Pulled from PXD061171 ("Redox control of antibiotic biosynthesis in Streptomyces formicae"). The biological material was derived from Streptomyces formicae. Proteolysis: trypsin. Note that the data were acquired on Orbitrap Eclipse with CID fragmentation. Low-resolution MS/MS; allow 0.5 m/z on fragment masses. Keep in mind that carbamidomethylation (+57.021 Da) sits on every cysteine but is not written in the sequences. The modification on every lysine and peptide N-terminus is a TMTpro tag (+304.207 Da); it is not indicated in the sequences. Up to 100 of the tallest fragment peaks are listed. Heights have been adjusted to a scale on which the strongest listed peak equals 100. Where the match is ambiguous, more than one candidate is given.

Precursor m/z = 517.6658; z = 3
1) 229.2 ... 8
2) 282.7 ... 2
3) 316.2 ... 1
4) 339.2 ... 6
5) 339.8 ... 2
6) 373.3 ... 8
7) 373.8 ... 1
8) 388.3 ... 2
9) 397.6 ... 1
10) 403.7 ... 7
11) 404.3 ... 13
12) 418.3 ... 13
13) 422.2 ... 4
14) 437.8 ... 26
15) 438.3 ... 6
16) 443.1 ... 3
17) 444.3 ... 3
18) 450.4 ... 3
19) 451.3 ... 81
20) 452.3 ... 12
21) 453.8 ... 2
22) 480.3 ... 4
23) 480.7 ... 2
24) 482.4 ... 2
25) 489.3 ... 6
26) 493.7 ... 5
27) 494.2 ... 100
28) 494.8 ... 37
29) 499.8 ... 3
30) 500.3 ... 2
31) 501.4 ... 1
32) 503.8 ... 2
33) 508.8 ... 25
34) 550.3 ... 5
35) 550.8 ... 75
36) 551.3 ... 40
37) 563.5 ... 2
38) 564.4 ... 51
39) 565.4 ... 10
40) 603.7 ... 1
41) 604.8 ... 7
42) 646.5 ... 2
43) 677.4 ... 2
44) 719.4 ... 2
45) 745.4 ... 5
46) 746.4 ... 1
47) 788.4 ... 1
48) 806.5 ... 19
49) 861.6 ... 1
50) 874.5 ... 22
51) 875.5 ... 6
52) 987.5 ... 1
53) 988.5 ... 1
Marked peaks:
  494.2 b6 2+
  451.3 y1
  550.8 b7 2+
  564.4 y2
  437.8 b5 2+
  874.5 b5
  806.5 y4
  452.3 y1 iso1
  565.4 y2 iso1
  373.3 b4 2+
  403.7 y4 2+
  339.2 y3 2+
  875.5 b5 iso1
  745.4 b4
  646.5 b3
  746.4 b4 iso1
Top hit: MPLVEIIK (prob. 0.99)
Precursor error: -0.4 ppm
Matched intensity: 66%
Backbone bonds with an ion: 5 of 7
Order not fixed by the main ion series: M1-L3